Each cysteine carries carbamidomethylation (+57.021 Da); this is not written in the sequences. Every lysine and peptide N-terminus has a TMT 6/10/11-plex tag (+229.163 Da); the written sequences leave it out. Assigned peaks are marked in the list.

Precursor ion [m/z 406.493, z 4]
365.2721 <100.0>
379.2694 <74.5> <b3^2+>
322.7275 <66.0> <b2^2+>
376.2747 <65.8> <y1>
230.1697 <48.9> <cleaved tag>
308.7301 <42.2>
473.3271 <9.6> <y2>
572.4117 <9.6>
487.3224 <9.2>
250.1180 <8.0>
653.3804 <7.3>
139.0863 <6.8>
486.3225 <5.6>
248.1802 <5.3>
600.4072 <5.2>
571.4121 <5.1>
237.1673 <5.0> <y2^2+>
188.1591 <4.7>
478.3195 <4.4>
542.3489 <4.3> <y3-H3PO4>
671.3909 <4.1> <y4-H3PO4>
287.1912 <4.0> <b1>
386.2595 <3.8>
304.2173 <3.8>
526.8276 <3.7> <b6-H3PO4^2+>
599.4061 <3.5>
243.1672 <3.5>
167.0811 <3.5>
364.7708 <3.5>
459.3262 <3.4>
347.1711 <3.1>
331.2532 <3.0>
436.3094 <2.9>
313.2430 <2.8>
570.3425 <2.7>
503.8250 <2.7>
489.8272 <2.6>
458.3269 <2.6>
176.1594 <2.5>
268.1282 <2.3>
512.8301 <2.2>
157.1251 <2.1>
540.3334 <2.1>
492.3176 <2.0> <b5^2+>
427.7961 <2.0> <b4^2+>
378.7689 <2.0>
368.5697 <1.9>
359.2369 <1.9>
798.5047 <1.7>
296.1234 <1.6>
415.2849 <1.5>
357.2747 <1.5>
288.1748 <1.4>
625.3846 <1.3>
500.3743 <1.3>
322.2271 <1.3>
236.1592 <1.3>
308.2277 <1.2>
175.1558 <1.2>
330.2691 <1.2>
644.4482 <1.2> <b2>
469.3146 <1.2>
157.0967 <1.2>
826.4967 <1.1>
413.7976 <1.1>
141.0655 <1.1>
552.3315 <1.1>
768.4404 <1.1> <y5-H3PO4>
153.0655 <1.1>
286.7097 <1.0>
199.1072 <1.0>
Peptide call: GKLPES[Phospho]PK (0.99)
Mods: phosphorylation on S6
Theoretical neutral mass: 1621.9413 Da
Bond coverage: 7 of 7
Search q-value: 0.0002
Organism: Homo sapiens
Neutral mass: 1621.943 Da

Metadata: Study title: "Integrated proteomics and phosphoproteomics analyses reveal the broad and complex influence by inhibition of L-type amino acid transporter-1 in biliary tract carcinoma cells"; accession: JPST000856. The sample analysed here came from Homo sapiens. Sample details: strain: KKU-213; material: biliary tract cancer cells; extract: IMAC phosphopeptide enrichment. Enzyme: trypsin. MS/MS acquired on Q Exactive.